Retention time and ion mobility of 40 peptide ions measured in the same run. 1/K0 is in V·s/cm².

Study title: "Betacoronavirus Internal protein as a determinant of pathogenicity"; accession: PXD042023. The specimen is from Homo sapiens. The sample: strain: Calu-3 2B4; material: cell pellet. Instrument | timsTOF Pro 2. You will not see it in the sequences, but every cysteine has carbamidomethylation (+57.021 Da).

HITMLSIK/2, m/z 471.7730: 24.2 min, 1/K0 0.854
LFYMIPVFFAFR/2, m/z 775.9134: 58.4 min, 1/K0 1.032
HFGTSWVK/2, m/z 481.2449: 19.3 min, 1/K0 0.835
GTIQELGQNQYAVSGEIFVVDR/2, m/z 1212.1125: 45.4 min, 1/K0 1.287
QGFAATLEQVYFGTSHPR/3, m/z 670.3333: 43.2 min, 1/K0 0.951
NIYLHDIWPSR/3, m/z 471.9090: 37.9 min, 1/K0 0.786
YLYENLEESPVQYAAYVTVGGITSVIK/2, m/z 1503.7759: 56.5 min, 1/K0 1.490
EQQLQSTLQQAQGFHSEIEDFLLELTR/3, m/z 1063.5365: 56.2 min, 1/K0 1.090
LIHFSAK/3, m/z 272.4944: 15.7 min, 1/K0 0.676
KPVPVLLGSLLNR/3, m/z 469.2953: 41.7 min, 1/K0 0.764
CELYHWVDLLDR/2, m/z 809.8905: 45.5 min, 1/K0 1.093
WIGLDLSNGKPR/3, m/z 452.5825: 33.9 min, 1/K0 0.787
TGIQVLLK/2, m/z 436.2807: 32.6 min, 1/K0 0.782
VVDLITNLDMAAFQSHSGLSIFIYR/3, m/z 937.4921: 54.5 min, 1/K0 1.168
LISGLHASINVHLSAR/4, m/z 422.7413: 32.3 min, 1/K0 0.834
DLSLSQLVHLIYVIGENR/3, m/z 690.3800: 57.9 min, 1/K0 0.873
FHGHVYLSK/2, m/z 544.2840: 10.8 min, 1/K0 0.869
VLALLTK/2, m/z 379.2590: 29.8 min, 1/K0 0.750
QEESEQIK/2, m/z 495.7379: 4.2 min, 1/K0 0.824
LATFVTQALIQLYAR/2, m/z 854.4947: 52.8 min, 1/K0 1.180
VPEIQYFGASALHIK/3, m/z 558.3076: 40.8 min, 1/K0 0.871
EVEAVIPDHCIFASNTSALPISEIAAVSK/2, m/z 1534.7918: 49.3 min, 1/K0 1.515
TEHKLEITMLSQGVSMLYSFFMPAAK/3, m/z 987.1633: 56.7 min, 1/K0 1.047
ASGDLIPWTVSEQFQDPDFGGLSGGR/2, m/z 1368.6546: 51.8 min, 1/K0 1.401
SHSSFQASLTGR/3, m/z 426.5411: 16.8 min, 1/K0 0.769
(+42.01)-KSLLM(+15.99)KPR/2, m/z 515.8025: 20.7 min, 1/K0 0.864
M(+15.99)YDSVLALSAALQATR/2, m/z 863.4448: 46.8 min, 1/K0 1.223
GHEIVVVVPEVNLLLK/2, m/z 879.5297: 48.2 min, 1/K0 1.215
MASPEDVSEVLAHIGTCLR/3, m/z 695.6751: 49.0 min, 1/K0 0.967
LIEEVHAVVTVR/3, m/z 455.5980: 31.2 min, 1/K0 0.809
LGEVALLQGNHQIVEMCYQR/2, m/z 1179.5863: 40.3 min, 1/K0 1.334
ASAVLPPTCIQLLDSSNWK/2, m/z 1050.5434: 47.6 min, 1/K0 1.221
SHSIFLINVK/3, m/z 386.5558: 34.1 min, 1/K0 0.731
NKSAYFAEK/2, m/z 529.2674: 9.0 min, 1/K0 0.835
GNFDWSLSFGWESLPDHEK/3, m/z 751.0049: 48.9 min, 1/K0 0.937
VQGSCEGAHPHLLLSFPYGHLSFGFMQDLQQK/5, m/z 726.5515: 48.0 min, 1/K0 1.013
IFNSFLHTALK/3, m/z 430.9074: 36.8 min, 1/K0 0.763
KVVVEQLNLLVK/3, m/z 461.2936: 37.1 min, 1/K0 0.797
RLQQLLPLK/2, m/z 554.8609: 29.5 min, 1/K0 0.924
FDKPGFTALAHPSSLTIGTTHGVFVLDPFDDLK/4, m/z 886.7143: 50.0 min, 1/K0 1.160